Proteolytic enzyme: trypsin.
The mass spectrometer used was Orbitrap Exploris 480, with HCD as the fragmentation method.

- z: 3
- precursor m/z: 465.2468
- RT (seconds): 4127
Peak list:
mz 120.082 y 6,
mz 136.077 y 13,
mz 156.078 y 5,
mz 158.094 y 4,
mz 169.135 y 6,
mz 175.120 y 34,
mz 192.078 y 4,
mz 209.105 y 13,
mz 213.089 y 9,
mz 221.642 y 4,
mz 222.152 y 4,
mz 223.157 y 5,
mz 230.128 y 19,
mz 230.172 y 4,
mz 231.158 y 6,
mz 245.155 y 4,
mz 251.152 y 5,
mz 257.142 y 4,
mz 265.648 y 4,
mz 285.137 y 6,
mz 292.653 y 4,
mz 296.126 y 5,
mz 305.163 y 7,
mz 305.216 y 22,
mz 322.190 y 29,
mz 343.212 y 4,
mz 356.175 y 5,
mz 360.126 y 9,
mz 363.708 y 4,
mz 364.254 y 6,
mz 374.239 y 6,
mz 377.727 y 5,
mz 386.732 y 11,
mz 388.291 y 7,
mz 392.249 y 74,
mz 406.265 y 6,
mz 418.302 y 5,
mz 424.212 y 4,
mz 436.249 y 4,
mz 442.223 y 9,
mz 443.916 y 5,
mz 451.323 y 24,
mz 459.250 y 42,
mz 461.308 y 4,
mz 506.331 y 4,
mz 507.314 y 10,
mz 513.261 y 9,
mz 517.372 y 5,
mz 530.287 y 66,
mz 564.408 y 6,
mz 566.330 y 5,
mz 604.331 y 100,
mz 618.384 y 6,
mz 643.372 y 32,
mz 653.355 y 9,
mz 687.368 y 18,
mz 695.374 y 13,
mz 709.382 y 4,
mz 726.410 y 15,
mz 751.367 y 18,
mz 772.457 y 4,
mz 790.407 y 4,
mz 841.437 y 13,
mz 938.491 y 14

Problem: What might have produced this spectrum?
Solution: (tmtpro)-SPDM(ox)LAHFR
Probability: 0.99

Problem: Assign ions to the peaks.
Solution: imm. F 120.082 | y1-NH3 158.094 | y1 175.120 | AH internal 209.105 | PD internal 213.089 | y3++ 230.128 | HF-CO internal 257.142 | y4++ 265.648 | HF internal 285.137 | y2-NH3 305.163 | cleaved tag 305.216 | y2 322.190 | AHF internal 356.175 | PDM(ox) internal 360.126 | a1 364.254 | b1 392.249 | y3-NH3 442.223 | parent-CH4SO+++ 443.916 | y3 459.250 | a2 461.308 | y4-NH3 513.261 | y4 530.287 | b3 604.331 | y5 643.372 | b4-CH4SO 687.368 | y6-CH4SO 726.410 | b4 751.367 | y6 790.407 | y7-CH4SO 841.437 | y8-CH4SO 938.491

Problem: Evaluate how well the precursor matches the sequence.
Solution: The m/z calculates to 465.2454, so the error is +2.9 ppm.

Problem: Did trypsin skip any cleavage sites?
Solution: No site was missed.

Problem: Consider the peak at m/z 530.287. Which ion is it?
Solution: m/z 530.287 is labelled y4, which refers to the last 4 residues (AHFR), charge 1+.

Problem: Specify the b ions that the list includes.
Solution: b1, b3 and b4.